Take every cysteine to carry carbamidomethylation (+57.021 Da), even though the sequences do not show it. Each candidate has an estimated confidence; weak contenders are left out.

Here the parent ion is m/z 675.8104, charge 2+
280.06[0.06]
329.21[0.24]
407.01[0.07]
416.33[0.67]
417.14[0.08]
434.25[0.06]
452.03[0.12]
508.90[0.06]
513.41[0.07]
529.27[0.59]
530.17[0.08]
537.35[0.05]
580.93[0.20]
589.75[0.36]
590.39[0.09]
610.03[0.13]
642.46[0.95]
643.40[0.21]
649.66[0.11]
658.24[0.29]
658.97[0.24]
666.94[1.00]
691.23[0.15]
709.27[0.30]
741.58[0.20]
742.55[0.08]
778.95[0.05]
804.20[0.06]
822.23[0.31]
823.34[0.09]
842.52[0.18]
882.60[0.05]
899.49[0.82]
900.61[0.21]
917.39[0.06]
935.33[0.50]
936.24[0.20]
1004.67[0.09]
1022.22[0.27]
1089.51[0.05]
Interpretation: KMM(+15.99)EDGINSPGR, moderate, 75%; KM(+15.99)MEDGINSPGR, very weak, 15%
Positional isomers that this scan does not fully resolve.
Explained peaks for the first candidate:
329.21 → y3
407.01 → b3
416.33 → y4
417.14 → y4 isotope
513.41 → y5-17
537.35 → y10-18^2+
666.94 → parent-18^2+
691.23 → b6-17
804.20 → b7-17
917.39 → b8-18
935.33 → b8
936.24 → b8 isotope
1022.22 → b9

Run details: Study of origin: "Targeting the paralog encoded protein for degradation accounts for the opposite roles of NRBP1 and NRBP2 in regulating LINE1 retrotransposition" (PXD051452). Origin (species): Homo sapiens. The sample: strain: MCF-7; material: cells; extract: immunoprecipitate, in-gel trypsin digest. The proteins underwent trypsin digestion. MS2 resolution: low (0.5 m/z tolerance).